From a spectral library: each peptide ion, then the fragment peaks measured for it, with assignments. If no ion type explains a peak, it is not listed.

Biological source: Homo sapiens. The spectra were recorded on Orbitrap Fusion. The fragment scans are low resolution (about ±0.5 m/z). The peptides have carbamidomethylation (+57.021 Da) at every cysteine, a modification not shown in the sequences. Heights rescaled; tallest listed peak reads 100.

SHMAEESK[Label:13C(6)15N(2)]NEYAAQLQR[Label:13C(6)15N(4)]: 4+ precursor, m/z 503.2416
185.09	57.4 y1
197.12	28.2 a2
225.07	100.0 b2
296.15	26.1 y2-NH3
313.16	35.8 y2
356.11	45.7 b3
426.29	83.7 y3
537.29	51.6 y4-NH3
554.32	68.3 y4
555.35	24.8 y4 isotope
576.27	37.8 b10(2+)
608.36	24.7 y5-NH3
625.35	62.9 y5
685.23	25.2 b6
696.33	19.4 y6
772.24	21.2 b7
ID confidence: very strong

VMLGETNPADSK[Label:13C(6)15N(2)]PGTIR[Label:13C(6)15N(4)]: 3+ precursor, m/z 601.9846
185.09	11.8 y1
203.09	80.3 a2
231.05	33.6 b2
401.21	6.0 b4
456.16	7.0 y4
530.28	54.0 y10(2+) or b5
553.29	72.4 y5
554.26	16.6 y5 isotope
587.79	10.9 y11(2+)
637.65	8.3 y12(2+)
689.40	6.8 y6
730.99	26.5 y14(2+)
776.43	27.1 y7
777.35	6.8 y7 isotope
778.81	8.7 y15-NH3(2+) or y15-H2O(2+)
787.46	18.9 y15(2+)
891.44	26.4 y8
962.49	12.8 y9
1059.52	100.0 y10
1060.55	40.8 y10 isotope
1173.53	11.5 y11
1174.54	8.9 y11 isotope
ID confidence: very strong

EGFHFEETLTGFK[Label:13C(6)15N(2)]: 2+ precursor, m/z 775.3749
137.18	77.0 y1-H2O
155.07	71.3 y1
285.12	26.7 y2-NH3
302.16	29.3 y2
359.14	43.3 y3
443.15	30.5 a4
453.13	41.0 b4-H2O
460.29	46.3 y4
471.23	38.3 b4
573.30	25.2 y5
600.20	25.0 b5-H2O
608.86	69.0 y10(2+)
618.24	19.0 b5
674.40	25.8 y6
729.24	19.0 b6-H2O
766.54	66.2 p-H2O(2+)
803.42	19.9 y7
858.29	25.5 b7-H2O
932.47	66.6 y8
933.42	23.1 y8 isotope
959.36	25.6 b8-H2O
977.39	23.5 b8
1079.53	100.0 y9
1080.51	52.6 y9 isotope
ID confidence: very strong

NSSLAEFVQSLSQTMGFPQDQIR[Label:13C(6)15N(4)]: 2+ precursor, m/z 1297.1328
185.11	16.9 y1
202.11	15.4 b2
271.03	14.2 b3-H2O
384.18	23.7 b4-H2O
426.27	24.7 y3
732.25	13.7 b7-NH3
748.34	13.2 y6-H2O
749.34	19.4 b7
766.38	100.0 y6
767.39	37.5 y6 isotope
913.42	15.0 y7
970.42	40.6 y8
971.50	18.3 y8 isotope
1101.53	22.3 y9
1102.55	12.9 y9 isotope
1202.52	29.2 y10
1203.58	16.8 y10 isotope
1330.65	14.6 y11
1331.51	14.3 y11 isotope
1417.59	47.3 y12
1418.60	35.9 y12 isotope
1530.59	15.6 y13
1531.70	11.2 y13 isotope
1617.71	25.9 y14
1618.68	25.3 y14 isotope
1745.69	17.7 y15
1746.72	22.6 y15 isotope
ID confidence: very strong

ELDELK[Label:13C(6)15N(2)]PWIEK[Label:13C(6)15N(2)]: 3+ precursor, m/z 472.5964
137.10	100.0 y1-H2O
155.11	23.1 y1
215.12	35.2 a2
225.08	14.6 b2-H2O
243.14	7.6 b2
266.14	21.8 y2-H2O
284.10	51.1 y2
397.18	30.7 y3
398.16	7.6 y3 isotope
583.29	10.1 y4
587.43	9.4 y9(2+)
662.35	7.2 y5-H2O
680.40	51.0 y5
681.38	16.4 y5 isotope
816.46	7.9 y6
ID confidence: very strong

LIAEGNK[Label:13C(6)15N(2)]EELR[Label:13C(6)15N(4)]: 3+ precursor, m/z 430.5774
167.05	16.7 y1-H2O
185.07	81.5 y1
199.14	100.0 a2
227.08	14.5 b2
298.18	45.3 y2 or b3
346.59	16.7 y5(2+)
393.11	16.7 y10(3+)
427.20	33.8 y3 or b4
487.64	20.4 b9-H2O(2+) or y8-H2O(2+)
532.38	18.7 y9(2+)
556.24	55.6 y4
692.36	24.5 y5
863.37	49.6 y7 or b8
992.44	16.6 y8 or b9
ID confidence: very strong